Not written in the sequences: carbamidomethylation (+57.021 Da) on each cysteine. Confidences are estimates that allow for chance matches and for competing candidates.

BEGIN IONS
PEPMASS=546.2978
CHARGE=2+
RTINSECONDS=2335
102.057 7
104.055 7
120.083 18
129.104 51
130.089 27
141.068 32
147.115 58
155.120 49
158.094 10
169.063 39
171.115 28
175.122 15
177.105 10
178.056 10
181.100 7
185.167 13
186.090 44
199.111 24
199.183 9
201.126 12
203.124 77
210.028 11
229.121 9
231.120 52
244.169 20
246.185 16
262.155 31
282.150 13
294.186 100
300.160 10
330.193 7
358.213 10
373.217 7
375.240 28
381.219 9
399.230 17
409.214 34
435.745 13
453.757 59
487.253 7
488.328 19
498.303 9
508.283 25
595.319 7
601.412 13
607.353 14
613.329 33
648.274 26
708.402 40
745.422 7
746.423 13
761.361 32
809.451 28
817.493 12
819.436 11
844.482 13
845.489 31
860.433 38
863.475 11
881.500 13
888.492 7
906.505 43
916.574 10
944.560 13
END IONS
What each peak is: immonium F at 120.083 | y1-H2O at 129.104 | y1-NH3 at 130.089 | y1 at 147.115 | a2 at 158.094 | b2-NH3 at 169.063 | b2 at 186.090 | PTT-H2O internal at 282.150 | y2 at 294.186 | PTT internal at 300.160 | PTTV internal at 399.230 | y3 at 409.214 | y8²⁺ at 453.757 | PTTVV internal at 498.303 | y4 at 508.283 | y5 at 607.353 | PTTVVN(deam) internal at 613.329 | y6 at 708.402 | y7 at 809.451 | y8-H2O at 888.492 | y8 at 906.505
Peptide call: ANPTTVVN(deam)FK
Confidence: 0.99
Chemical formula: C49H78N12O16 | Monoisotopic mass: 1090.5659 Da | Mass error: +13.9 ppm | Bonds covered: 8 of 9 | Source protein: DUF2187 domain-containing protein (BTBSAS_40124, A0A1D2K490) | Taxon: Brochothrix thermosphacta | Residues the ladder does not order: A1-N2

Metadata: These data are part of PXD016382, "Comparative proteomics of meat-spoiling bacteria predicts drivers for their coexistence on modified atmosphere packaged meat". Conditions of this sample: material: bacterial cells; medium: meat simulation medium; time: exponential growth phase. Digestion protease: trypsin. The mass spectrometer used was Q Exactive HF-X, with HCD as the fragmentation method.